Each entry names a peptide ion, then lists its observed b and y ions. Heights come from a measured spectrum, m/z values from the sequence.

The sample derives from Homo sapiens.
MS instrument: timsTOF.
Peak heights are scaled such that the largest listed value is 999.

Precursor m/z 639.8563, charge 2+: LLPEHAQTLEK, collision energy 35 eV
```
276.1554|839 [y2]
389.2395|662 [y3]
453.2708|282 [b4]
490.2871|821 [y4]
618.3457|496 [y5]
689.3828|355 [y6]
826.4418|251 [y7]
890.4730|509 [b8]
955.4843|153 [y8]
1003.5571|221 [b9]
1052.5371|999 [y9]
1132.5997|306 [b10]
```

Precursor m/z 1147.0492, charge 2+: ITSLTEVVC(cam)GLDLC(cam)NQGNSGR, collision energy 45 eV
```
232.1404|385 [y2]
319.1725|483 [y3]
415.2551|411 [b4]
490.2368|738 [y5]
516.3028|424 [b5]
618.2954|385 [y6]
645.3454|614 [b6]
732.3383|503 [y7]
744.4138|372 [b7]
843.4822|242 [b8]
892.3690|255 [y8]
1003.5129|999 [b9]
1005.4531|940 [y9]
1120.4800|575 [y10]
1173.6184|170 [b11]
1233.5641|209 [y11]
1288.6454|561 [b12]
1290.5856|287 [y12]
1450.6162|810 [y13]
1549.6846|699 [y14]
```

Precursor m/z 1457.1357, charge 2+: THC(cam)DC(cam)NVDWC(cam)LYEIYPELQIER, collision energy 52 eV
```
399.1445|999 [b3]
514.1714|780 [b4]
884.4836|645 [y7]
1002.3404|364 [b8]
1188.4197|541 [b9]
1289.6736|677 [y10]
```

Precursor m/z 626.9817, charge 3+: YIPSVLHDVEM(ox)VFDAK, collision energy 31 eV
```
218.1499|234 [y2]
277.1547|197 [b2]
480.2453|209 [y4]
535.2471|602 [y9^2+]
560.3079|362 [b5]
579.3137|228 [y5]
603.7766|378 [y10^2+]
650.8157|375 [b11^2+]
660.3187|556 [y11^2+]
753.3689|206 [y13^2+]
801.8953|999 [y14^2+]
855.3917|181 [y7]
954.4601|137 [y8]
1206.5459|137 [y10]
```

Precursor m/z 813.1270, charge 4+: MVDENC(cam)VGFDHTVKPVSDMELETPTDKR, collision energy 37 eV
```
231.1162|604 [b2]
303.2139|225 [y2]
346.1431|420 [b3]
359.1981|325 [y6^2+]
475.1857|185 [b4]
480.2614|519 [y8^2+]
519.2885|644 [y4]
544.7828|300 [y9^2+]
589.2286|300 [b5]
610.3030|689 [y10^2+]
616.3413|999 [y5]
703.2792|524 [b12^2+]
717.3890|475 [y6]
749.2593|375 [b6]
809.3931|440 [y14^2+]
816.8609|285 [b14^2+]
846.4316|704 [y7]
848.3277|335 [b7]
922.9747|509 [y16^2+]
958.4375|420 [b17^2+]
959.5156|240 [y8]
1015.9509|410 [b18^2+]
1088.5582|230 [y9]
1099.5415|639 [y19^2+]
1145.9926|230 [b20^2+]
1173.0757|210 [y20^2+]
1201.5864|634 [y21^2+]
1202.5345|535 [b21^2+]
1219.5988|315 [y10]
1267.0558|420 [b22^2+]
1421.6577|290 [y12]
1510.1923|250 [y26^2+]
```

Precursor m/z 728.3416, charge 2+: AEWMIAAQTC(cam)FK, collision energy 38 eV
```
294.1812|97 [y2]
387.1663|999 [b3]
454.2119|295 [y3]
518.2068|602 [b4]
555.2595|372 [y4]
631.2908|305 [b5]
683.3181|202 [y5]
702.3279|160 [b6]
754.3552|712 [y6]
773.3651|245 [b7]
825.3923|861 [y7]
901.4236|210 [b8]
938.4764|859 [y8]
1002.4713|90 [b9]
1069.5168|330 [y9]
1255.5962|200 [y10]
```

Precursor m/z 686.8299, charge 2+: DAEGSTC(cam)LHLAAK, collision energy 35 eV
```
289.1870|481 [y3]
316.1139|999 [b3]
373.1354|399 [b4]
460.1674|399 [b5]
539.3300|336 [y5]
652.4141|766 [y6]
721.2457|202 [b7]
812.4447|393 [y7]
913.4924|409 [y8]
971.3887|336 [b9]
1000.5244|171 [y9]
1057.5459|191 [y10]
1084.4728|212 [b10]
1155.5099|269 [b11]
1186.5885|305 [y11]
```

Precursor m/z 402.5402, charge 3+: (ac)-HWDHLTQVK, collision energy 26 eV
```
246.1812|619 [y2]
309.6246|877 [b4^2+]
366.1561|472 [b2]
374.2398|490 [y3]
416.6905|999 [b6^2+]
475.2875|699 [y4]
481.1830|834 [b3]
588.3715|533 [y5]
618.2419|221 [b4]
960.4323|368 [b7]
```

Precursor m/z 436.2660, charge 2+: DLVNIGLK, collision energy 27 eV
```
229.1183|141 [b2]
260.1969|630 [y2]
317.2183|269 [y3]
430.3024|402 [y4]
442.2296|301 [b4]
544.3453|991 [y5]
555.3137|231 [b5]
612.3351|147 [b6]
643.4138|999 [y6]
756.4978|147 [y7]
```

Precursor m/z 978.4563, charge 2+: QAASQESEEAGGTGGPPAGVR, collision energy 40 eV
```
271.1401|571 [b3]
331.2088|571 [y3]
486.2307|434 [b5]
596.3515|999 [y6]
615.2733|690 [b6]
653.3729|518 [y7]
710.3944|500 [y8]
811.4421|363 [y9]
868.4636|672 [y10]
925.4850|387 [y11]
960.3905|452 [b9]
996.5221|505 [y12]
1031.4276|511 [b10]
1088.4491|208 [b11]
1125.5647|488 [y13]
1246.5182|410 [b13]
1303.5397|470 [b14]
1341.6393|208 [y15]
1470.6819|238 [y16]
```

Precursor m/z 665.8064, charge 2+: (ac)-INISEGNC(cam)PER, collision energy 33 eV
```
270.1448|349 [b2]
383.2289|964 [b3]
401.2143|999 [y3]
470.2609|226 [b4]
561.2449|593 [y4]
675.2879|430 [y5]
732.3093|430 [y6]
861.3519|889 [y7]
948.3840|807 [y8]
1061.4680|197 [y9]
1175.5110|378 [y10]
```

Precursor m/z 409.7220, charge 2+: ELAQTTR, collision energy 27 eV
```
243.1339|223 [b2]
276.1666|133 [y2]
377.2143|259 [y3]
442.2296|164 [b4]
505.2729|392 [y4]
576.3100|999 [y5]
689.3940|124 [y6]
```